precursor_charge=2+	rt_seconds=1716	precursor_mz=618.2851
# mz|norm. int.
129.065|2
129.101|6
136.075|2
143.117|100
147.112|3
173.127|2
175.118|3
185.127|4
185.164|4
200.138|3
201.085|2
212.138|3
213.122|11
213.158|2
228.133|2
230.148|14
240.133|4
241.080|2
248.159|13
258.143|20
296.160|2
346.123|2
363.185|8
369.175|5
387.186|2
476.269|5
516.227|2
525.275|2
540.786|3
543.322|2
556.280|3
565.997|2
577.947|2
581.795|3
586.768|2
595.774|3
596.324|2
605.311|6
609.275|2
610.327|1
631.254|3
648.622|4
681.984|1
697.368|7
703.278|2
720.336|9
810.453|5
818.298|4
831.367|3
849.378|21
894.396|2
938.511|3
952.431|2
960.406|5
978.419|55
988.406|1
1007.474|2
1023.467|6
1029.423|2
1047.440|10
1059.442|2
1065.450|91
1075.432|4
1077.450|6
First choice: (+57.02)-ISEEDELDTK
Confidence: tentative, 55%
Precursor neutral mass: 1234.556 Da
Ion assignments: y1-18 = 129.101, a1 = 143.117, y1 = 147.112, a2 = 230.148, b2-18 = 240.133, y2 = 248.159, b2 = 258.143, internal SEE = 346.123, y3 = 363.185, b3-18 = 369.175, b3 = 387.186, y4 = 476.269, b4 = 516.227, y5 = 605.311, parent-18^2+ = 609.275, b5 = 631.254, y6 = 720.336, y7-18 = 831.367, y7 = 849.378, y8-18 = 960.406, y8 = 978.419, b8 = 988.406, y9-18 = 1047.440, y9 = 1065.450

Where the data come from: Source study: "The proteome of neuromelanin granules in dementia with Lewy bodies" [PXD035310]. The biological material was derived from Homo sapiens. Digestion: trypsin. Instrument = Orbitrap Fusion Lumos; fragmentation = HCD.